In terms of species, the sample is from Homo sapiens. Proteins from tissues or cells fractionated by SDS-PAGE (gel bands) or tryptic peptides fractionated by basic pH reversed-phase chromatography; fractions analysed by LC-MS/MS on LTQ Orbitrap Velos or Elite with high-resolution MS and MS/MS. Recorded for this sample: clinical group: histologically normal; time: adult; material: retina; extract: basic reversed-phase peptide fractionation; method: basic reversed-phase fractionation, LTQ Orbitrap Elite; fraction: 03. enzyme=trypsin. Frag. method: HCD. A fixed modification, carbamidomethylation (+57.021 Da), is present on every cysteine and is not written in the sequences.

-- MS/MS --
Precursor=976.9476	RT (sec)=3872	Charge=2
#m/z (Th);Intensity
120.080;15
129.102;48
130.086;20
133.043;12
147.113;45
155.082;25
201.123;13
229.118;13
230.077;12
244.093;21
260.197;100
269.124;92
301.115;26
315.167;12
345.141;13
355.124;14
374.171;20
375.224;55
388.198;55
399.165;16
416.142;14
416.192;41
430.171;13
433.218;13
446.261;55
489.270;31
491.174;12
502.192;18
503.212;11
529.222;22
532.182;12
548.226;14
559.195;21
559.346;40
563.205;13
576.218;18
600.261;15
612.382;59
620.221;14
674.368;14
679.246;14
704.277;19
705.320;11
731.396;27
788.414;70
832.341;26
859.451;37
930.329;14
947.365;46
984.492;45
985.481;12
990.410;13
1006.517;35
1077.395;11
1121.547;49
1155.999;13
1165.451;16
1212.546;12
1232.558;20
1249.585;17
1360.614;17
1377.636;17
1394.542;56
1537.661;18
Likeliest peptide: PGNFCQQDFAGGDIADLK
Match probability: 0.99
Close rivals: none found
Chemical formula: C84H125N23O29S | Calculated monoisotopic mass: 1951.8734 Da | Precursor error: +3.7 ppm | Explained intensity: 69% | Bond coverage: 16 of 17 | From protein: Fucose-1-phosphate guanylyltransferase (FPGT, O14772) | Order taken from the database: P1-G2
Annotated peaks: 120.080 (imm F), 129.102 (y(1)-H2O), 130.086 (y(1)-NH3), 133.043 (imm C(cam)), 147.113 (y(1)), 155.082 (b(2)), 201.123 (DI-CO internal), 229.118 (DI internal), 230.077 (GGD internal), 244.093 (QD internal), 260.197 (y(2)), 269.124 (b(3)), 301.115 (AGGD internal), 375.224 (y(3)), 388.198 (a(4)), 399.165 (b(4)-NH3), 416.192 (b(4)), 446.261 (y(4)), 532.182 (CQQD internal), 548.226 (a(5)), 559.195 (b(5)-NH3), 559.346 (y(5)), 576.218 (b(5)), 674.368 (y(6)), 704.277 (b(6)), 731.396 (y(7)), 788.414 (y(8)), 832.341 (b(7)), 859.451 (y(9)), 930.329 (b(8)-NH3), 947.365 (b(8)), 1006.517 (y(10)), 1121.547 (y(11)), 1394.542 (b(13))